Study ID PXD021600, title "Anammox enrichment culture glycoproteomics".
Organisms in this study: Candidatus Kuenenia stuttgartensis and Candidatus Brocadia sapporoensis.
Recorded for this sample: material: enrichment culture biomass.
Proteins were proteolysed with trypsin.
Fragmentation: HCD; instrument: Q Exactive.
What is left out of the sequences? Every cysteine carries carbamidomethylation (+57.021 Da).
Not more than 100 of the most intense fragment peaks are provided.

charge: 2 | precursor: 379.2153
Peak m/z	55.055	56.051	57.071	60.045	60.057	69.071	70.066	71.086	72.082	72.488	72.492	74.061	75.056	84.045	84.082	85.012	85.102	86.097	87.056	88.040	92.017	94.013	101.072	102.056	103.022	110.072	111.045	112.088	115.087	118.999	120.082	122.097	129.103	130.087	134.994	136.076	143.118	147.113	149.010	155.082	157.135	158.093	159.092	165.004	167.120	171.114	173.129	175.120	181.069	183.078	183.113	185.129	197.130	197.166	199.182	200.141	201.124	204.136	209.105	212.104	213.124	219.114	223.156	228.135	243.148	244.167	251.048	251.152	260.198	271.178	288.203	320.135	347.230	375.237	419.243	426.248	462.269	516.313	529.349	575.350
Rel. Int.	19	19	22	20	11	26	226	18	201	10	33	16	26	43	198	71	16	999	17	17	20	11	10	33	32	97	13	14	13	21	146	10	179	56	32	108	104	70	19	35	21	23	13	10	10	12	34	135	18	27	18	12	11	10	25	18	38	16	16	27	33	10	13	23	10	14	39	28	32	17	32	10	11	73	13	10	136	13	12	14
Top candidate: [Gln->pyro-Glu]-QALSSLR
Reliability: 99%
Modified residues: cyclisation to pyroglutamate on the N-terminus; Chemical formula: C32H56N10O11; Error: +4.0 ppm; Bonds covered: 5 of 6; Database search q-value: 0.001; Neutral mass: 756.416 Da
Annotated peaks: 175.120 is y(1) | 288.203 is y(2) | 375.237 is y(3) | 462.269 is y(4) | 575.350 is y(5) | 183.078 is b(2) | 158.093 is y(1)-NH3 | 271.178 is y(2)-NH3 | 84.045 is a(1) | 155.082 is a(2) | 60.045 is imm. S | 86.097 is imm. L/I | 101.072 is imm. Q | 112.088 is imm. R-NH3